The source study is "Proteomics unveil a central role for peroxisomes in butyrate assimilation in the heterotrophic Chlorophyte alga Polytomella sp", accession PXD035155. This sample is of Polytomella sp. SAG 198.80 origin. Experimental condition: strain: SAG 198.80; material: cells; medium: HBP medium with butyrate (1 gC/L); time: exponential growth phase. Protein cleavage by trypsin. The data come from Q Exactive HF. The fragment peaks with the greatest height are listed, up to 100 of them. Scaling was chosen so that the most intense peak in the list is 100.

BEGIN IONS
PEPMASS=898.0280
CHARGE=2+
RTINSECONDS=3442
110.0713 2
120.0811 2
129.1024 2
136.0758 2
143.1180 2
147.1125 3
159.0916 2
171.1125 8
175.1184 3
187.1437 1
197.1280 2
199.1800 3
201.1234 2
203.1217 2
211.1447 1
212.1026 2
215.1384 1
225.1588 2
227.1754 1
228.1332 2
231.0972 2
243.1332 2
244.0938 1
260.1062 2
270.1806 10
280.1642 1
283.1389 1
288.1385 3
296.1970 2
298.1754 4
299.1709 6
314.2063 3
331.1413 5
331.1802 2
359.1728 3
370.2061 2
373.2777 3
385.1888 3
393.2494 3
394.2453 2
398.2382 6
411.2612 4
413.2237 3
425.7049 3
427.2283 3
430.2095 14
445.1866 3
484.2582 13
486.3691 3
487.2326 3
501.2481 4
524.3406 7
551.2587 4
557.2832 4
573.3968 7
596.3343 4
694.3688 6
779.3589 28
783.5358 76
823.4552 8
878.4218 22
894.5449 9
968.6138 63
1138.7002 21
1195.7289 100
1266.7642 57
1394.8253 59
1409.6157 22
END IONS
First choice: VAVMGAAGGIGQPLSLLLK [0.99]
Modified residues: none; Monoisotopic mass: 1794.0437 Da; Precursor mass error: -1.3 ppm; Matched intensity: 71%; Cleavages seen: 12 of 18; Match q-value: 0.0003; Observed mass: 1794.041 Da
Matched peaks: 147.1125 = y1 +K | 373.2777 = y3 +LL | 486.3691 = y4 +L | 573.3968 = y5 +S | 783.5358 = y7 +PL | 968.6138 = y9 +GQ | 1138.7002 = y11 +GI | 1195.7289 = y12 +G | 1266.7642 = y13 +A | 1394.8253 = y15 +GA | 171.1125 = b2 +VA | 270.1806 = b3 +V | 129.1024 = y1-H2O | 143.1180 = a2 | 199.1800 = LL-CO internal | 201.1234 = LS internal | 211.1447 = PL internal | 227.1754 = LL internal | 228.1332 = GGI internal | 260.1062 = MGA internal | 280.1642 = PLS-H2O internal | 283.1389 = GQP internal | 288.1385 = VMG internal | 296.1970 = LSL-H2O internal | 298.1754 = PLS internal | 299.1709 = IGQ internal | 314.2063 = LSL internal | 331.1413 = MGAA internal | 359.1728 = AVMG internal | 411.2612 = PLSL internal | 524.3406 = PLSLL internal